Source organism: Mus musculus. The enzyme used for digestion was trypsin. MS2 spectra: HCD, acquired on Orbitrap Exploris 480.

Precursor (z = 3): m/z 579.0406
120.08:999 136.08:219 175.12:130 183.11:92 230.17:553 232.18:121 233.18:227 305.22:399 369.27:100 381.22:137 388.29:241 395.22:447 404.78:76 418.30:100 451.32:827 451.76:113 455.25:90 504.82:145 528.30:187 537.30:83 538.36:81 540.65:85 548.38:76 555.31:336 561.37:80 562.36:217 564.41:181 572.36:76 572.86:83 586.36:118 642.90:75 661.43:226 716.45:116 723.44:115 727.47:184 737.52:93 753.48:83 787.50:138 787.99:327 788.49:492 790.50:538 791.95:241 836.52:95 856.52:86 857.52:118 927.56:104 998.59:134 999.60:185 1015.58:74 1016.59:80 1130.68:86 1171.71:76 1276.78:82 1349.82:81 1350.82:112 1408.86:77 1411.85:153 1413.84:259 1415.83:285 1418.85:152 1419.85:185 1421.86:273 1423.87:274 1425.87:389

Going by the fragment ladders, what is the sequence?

For precursor m/z 579.0406 and charge 3+: neutral mass 1734.100 Da.

y ions: C-terminus first, starting mass water plus a proton (19.018):
y1 451.32: +432.30 = K(+304.21)
y2 564.41: +113.09 = L/I
y3 727.47: +163.06 = Y
y4 856.52: +129.05 = E
y5 927.56: +71.04 = A
y6 998.59: +71.03 = A
How far from the last y ion to MH+? 736.52 = K(+304.21) with the terminal +304.21

b series, read from the N-terminus, starting from a proton (1.007):
b1 737.52: +736.51 = K(+304.21) with the terminal +304.21
b(n) 1171.71: +434.19 = an unread stretch
Spacing between the final b ion and MH+ minus water: 545.39 = a gap consistent with K(+304.21) + L/I

Calculated mass 1734.086 Da; matched peptide (+304.21)-K(+304.21)AAEYLK(+304.21). The ladders do not distinguish L from I.

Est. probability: 99%
Identified fragments:
m/z 136.08: Imm-Y
m/z 305.22: whole tag
m/z 369.27: b1++
m/z 404.78: b2++
m/z 451.32: y1
m/z 504.82: b4++
m/z 564.41: y2
m/z 586.36: b5++
m/z 642.90: b6++
m/z 727.47: y3
m/z 737.52: b1
m/z 856.52: y4
m/z 927.56: y5
m/z 998.59: y6
m/z 1171.71: b5